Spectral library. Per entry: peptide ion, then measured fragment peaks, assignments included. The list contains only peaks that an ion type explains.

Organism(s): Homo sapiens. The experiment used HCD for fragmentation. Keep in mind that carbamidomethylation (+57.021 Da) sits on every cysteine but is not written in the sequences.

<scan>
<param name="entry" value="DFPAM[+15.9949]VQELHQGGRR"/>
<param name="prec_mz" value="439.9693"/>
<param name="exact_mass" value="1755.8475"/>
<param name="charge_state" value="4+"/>
<mzs>110.071 112.087 120.081 141.102 169.097 175.118 219.079 235.107 237.465 263.102 275.158 278.649 287.163 316.132 355.694 371.211 374.444 374.695 412.236 415.201 466.573 466.903 476.756 498.924 532.273 540.785 556.294 581.806 590.322 631.838 663.838 667.357 693.348 699.355</mzs>
<intensities>16.05 3.88 46.61 28.93 24.57 23.67 6.12 100.00 3.41 8.39 4.21 2.05 3.83 12.04 14.48 7.23 5.89 6.74 18.64 5.13 2.16 3.52 15.86 11.70 11.41 20.75 1.85 4.10 45.83 32.86 10.73 37.94 1.87 14.89</intensities>
<ann>"imm H" "imm R-NH3" "imm F" "int(PA-CO)" "int(PA)" "y1" "int(AM[+15.9949])" "a2" "y6³⁺" "b2" "y7³⁺" "y5-NH3²⁺" "y5²⁺" "int(PAM[+15.9949])" "y6²⁺" "y3-NH3" "y13⁴⁺" "y13⁴⁺ 13C" "y7²⁺" "int(PAM[+15.9949]V)" "y12³⁺" "y12³⁺ 13C" "y8²⁺" "y13³⁺" "y9-NH3²⁺" "y9²⁺" "y5-NH3" "y10-NH3²⁺" "y10²⁺" "y11-CH4SO²⁺" "y11²⁺" "y12-CH4SO²⁺" "y6-NH3" "y12²⁺"</ann>
</scan>
Match confidence: 99%

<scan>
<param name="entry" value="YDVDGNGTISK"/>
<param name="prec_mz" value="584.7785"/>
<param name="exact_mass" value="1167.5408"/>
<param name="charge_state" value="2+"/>
<mzs>129.102 136.076 147.113 187.108 215.103 216.135 234.146 251.103 279.098 347.230 350.172 378.167 436.729 437.224 445.733 448.280 475.185 493.195 505.299 575.773 619.339 659.343 676.364 773.383 774.370 791.391 872.444 873.437 890.460 917.403 987.467 988.462 1005.487</mzs>
<intensities>2.04 49.85 4.36 3.02 5.44 1.72 15.42 37.74 100.00 3.67 4.02 15.43 1.73 1.62 10.13 2.56 2.80 15.06 10.80 9.72 5.87 1.60 36.91 3.62 4.55 79.44 2.41 3.43 77.25 1.36 1.81 2.83 28.49</intensities>
<ann>"y1-H2O" "imm Y" "y1" "int(DV-CO)" "int(DV)" "y2-H2O" "y2" "a2" "b2" "y3" "a3" "b3" "y9-H2O²⁺" "y9-NH3²⁺" "y9²⁺" "y4" "b4-H2O" "b4" "y5" "precursor-H2O²⁺" "y6" "y7-NH3" "y7" "y8-H2O" "y8-NH3" "y8" "y9-H2O" "y9-NH3" "y9" "b9-H2O" "y10-H2O" "y10-NH3" "y10"</ann>
</scan>
Match confidence: 99%

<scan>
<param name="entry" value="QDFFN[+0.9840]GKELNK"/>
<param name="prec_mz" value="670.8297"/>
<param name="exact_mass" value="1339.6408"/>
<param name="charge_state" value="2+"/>
<mzs>120.082 129.103 130.087 147.113 186.124 216.099 226.083 227.067 228.136 235.109 244.094 244.130 261.158 263.104 301.151 373.153 374.134 374.242 391.162 402.218 428.255 430.198 475.205 475.755 485.274 486.259 503.286 520.219 631.387 635.251 661.823 662.326 688.403 785.418 786.401 803.430 933.465 950.509 1097.561</mzs>
<intensities>100.00 32.40 11.25 14.17 2.22 2.88 33.94 10.49 1.53 3.04 21.25 3.86 17.04 2.84 2.84 21.45 13.54 12.07 23.82 9.81 5.77 8.47 2.74 1.85 6.11 2.60 12.13 11.19 2.68 19.42 3.46 3.65 35.74 9.09 17.52 56.01 2.66 17.43 8.59</intensities>
<ann>"imm F" "y1-H2O" "y1-NH3" "y1" "int(GK)" "a2" "b2-H2O" "b2-NH3" "int(LN)" "int(DF-CO)" "b2" "y2-NH3" "y2" "int(DF)" "int(N[+0.9840]GK)" "b3-H2O" "b3-NH3" "y3" "b3" "y7²⁺" "int(GKEL)" "int(N[+0.9840]GKE)" "b8-H2O²⁺" "y8²⁺" "y4-H2O" "y4-NH3" "y4" "b4-H2O" "y5" "b5-H2O" "precursor-H2O²⁺" "precursor-H2O²⁺ 13C" "y6" "y7-H2O" "y7-NH3" "y7" "y8-NH3" "y8" "y9"</ann>
</scan>
Match confidence: 99%

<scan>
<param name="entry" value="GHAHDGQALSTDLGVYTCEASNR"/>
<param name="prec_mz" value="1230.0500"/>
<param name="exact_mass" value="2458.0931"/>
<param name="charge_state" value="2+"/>
<mzs>110.071 175.119 181.108 195.087 209.103 248.114 253.092 266.124 324.129 375.188 376.193 403.184 438.172 447.229 518.210 575.232 576.274 675.293 685.283 703.291 736.306 774.325 837.351 859.419 887.411 956.434 974.452 1000.416 1097.496 1099.482 1124.497 1133.011 1156.498 1190.515 1221.052 1269.586 1303.596 1360.625 1384.606 1431.703 1459.687 1485.669 1572.694 1622.763 1685.771 1756.812 1884.881 1941.902 2056.935 2193.988</mzs>
<intensities>15.98 20.24 6.21 41.01 12.18 10.13 10.66 50.53 27.20 19.50 21.79 33.70 5.16 39.32 79.42 11.66 12.07 3.99 5.12 36.40 15.48 50.58 29.08 12.55 57.97 7.12 12.92 52.51 54.54 17.37 3.88 40.29 56.43 48.70 48.94 100.00 21.01 5.53 23.48 3.60 29.13 29.90 82.90 6.25 39.61 50.53 6.26 65.46 36.91 5.64</intensities>
<ann>"imm H" "y1" "int(HA-CO)" "b2" "int(HA)" "b3-H2O" "int(HD)" "b3" "int(AHD)" "a4" "y3" "b4" "int(HDGQ)" "y4" "b5" "b6" "y5" "a7" "b7-H2O" "b7" "y6" "b8" "y7" "a9" "b9" "b10-H2O" "b10" "y8" "y20²⁺" "y9" "y21-NH3²⁺" "y21²⁺" "y10" "b12" "precursor-H2O²⁺" "y11" "b13" "b14" "y12" "a15" "b15" "y13" "y14" "b16" "y15" "y16" "y17" "y18" "y19" "y20"</ann>
</scan>
Match confidence: 99%

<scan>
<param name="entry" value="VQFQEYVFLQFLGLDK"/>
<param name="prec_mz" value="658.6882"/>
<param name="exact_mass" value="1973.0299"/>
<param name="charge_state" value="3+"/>
<mzs>120.082 129.103 136.077 147.114 211.109 228.136 233.166 242.152 244.131 248.141 258.108 261.162 262.142 276.137 318.182 375.227 389.220 399.227 401.730 404.198 405.180 432.248 545.332 632.309 692.405 767.383 795.372 802.459 803.436 820.460 894.451 933.550 1041.509 1080.620</mzs>
<intensities>100.00 4.82 39.53 6.85 5.10 25.73 22.36 8.81 5.71 4.96 5.21 7.78 25.73 32.91 4.57 6.22 7.17 4.54 15.71 5.55 24.26 65.87 37.82 33.01 75.00 5.79 42.38 20.57 50.24 57.76 33.74 48.36 7.97 49.17</intensities>
<ann>"imm F" "y1-H2O" "imm Y" "y1" "b2-NH3" "b2" "int(FL-CO)" "int(LQ)" "y2-H2O" "int(QF-CO)" "int(QE)" "int(FL)" "y2" "int(QF)" "int(FLG)" "y3" "int(FLQ)" "int(LGLD)" "y7-H2O²⁺" "int(QFQ)" "int(FQE)" "y4" "y5" "b5" "y6" "a6" "b6" "y7-H2O" "y7-NH3" "y7" "b7" "y8" "b8" "y9"</ann>
</scan>
Match confidence: 99%